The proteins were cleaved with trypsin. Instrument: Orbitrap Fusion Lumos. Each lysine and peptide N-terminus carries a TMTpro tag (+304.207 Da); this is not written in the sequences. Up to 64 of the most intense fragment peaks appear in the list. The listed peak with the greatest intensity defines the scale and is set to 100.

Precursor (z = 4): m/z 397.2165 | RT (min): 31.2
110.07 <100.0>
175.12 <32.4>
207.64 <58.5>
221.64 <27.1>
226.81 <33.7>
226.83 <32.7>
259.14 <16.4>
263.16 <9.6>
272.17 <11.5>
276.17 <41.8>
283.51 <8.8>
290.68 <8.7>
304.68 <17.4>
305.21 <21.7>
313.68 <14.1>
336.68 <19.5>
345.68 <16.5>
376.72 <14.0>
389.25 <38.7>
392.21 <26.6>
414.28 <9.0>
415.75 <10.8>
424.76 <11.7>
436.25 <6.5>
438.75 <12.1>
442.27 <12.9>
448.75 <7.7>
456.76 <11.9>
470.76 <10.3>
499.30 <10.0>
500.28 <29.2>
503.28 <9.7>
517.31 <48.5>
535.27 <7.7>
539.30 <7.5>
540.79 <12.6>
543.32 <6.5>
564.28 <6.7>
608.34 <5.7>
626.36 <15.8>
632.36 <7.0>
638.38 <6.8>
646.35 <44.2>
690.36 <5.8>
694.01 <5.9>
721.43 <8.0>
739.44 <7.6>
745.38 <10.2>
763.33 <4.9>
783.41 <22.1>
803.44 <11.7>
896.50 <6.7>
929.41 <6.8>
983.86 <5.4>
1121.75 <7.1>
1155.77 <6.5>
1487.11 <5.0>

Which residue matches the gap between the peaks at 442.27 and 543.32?
Peak-to-peak difference 101.05; matches threonine (T), residue mass 101.05.

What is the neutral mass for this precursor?
Multiplying (m/z − 1.00728) by 4 gives a neutral mass of 1584.837 Da.

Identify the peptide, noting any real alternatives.
HTM(ox)IHEQITR (very strong)

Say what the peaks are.
m/z 110.07: immonium H
m/z 175.12: y1
m/z 221.64: b1++
m/z 259.14: y2-NH3
m/z 263.16: b2-H2O++
m/z 272.17: b2++
m/z 276.17: y2
m/z 305.21: whole tag
m/z 336.68: b3-H2O++
m/z 345.68: b3++
m/z 389.25: y3
m/z 392.21: y6++
m/z 414.28: a1
m/z 442.27: b1
m/z 448.75: y7++
m/z 470.76: b5++
m/z 499.30: y4-H2O
m/z 500.28: y4-NH3
m/z 517.31: y4
m/z 535.27: b6++
m/z 543.32: b2
m/z 564.28: y9-NH3++
m/z 626.36: b3-CH4SO
m/z 646.35: y5
m/z 690.36: b3
m/z 739.44: b4-CH4SO
m/z 783.41: y6
m/z 803.44: b4
m/z 896.50: y7

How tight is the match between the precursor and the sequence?
The m/z calculates to 397.2165, so the error is +0.1 ppm.

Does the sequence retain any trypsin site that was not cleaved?
No, none.

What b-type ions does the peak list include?
b1, b2, b3, b4, b5 and b6.